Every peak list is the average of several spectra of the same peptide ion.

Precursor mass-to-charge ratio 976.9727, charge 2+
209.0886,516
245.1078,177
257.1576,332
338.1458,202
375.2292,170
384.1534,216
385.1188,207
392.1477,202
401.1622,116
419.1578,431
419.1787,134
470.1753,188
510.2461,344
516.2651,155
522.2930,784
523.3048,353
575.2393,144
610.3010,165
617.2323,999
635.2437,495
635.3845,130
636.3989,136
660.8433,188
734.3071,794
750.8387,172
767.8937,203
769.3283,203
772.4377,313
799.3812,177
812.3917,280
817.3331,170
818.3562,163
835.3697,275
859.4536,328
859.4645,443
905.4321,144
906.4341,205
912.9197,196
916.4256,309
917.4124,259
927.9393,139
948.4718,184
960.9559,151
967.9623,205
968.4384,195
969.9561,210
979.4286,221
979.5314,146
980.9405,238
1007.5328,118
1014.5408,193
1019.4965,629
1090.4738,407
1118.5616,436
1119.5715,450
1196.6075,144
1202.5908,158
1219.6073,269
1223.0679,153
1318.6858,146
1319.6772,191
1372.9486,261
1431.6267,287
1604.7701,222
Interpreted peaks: 617.23 -> b6-18 | 734.31 -> b7 | 522.29 -> y4 | 1019.50 -> y8 | 635.24 -> b6 | 1119.57 -> y9 iso1 | 859.46 -> y7 | 1118.56 -> y9 | 523.30 -> y4 iso1 | 510.25 -> y8^2 | 257.16 -> y2-17 | 772.44 -> y6 | 916.43 -> b9-18 | 1431.63 -> b13 | 835.37 -> b8 | 1219.61 -> y10 | 1604.77 -> y14-17 | 385.12 -> C[Carbamidomethyl]SH internal | 967.96 -> prec-18^2 | 767.89 -> y13^2 | 968.44 -> prec-17^2 | 1319.68 -> y11 iso1 | 245.11 -> b2 | 375.23 -> y3 | 817.33 -> b8-18 | 610.30 -> y10^2 | 1202.59 -> y10-17 | 1318.69 -> y11 | 905.43 -> y16^2 | 419.18 -> b4 | 635.38 -> y5 | 401.16 -> b4-18
Peptide matches:
1. [Acetyl]-TTSSSEVTVC[Carbamidomethyl]SHLFTVR, probability 0.99
Mods: acetylation on the N-terminus and carbamidomethylation on C10; Matched intensity: 60%; Bond coverage: 12 of 16; Residues whose order the peaks leave open: S5-E6, T15-R17

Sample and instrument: Origin (species): Zea mays. Fragmentation technique: CID.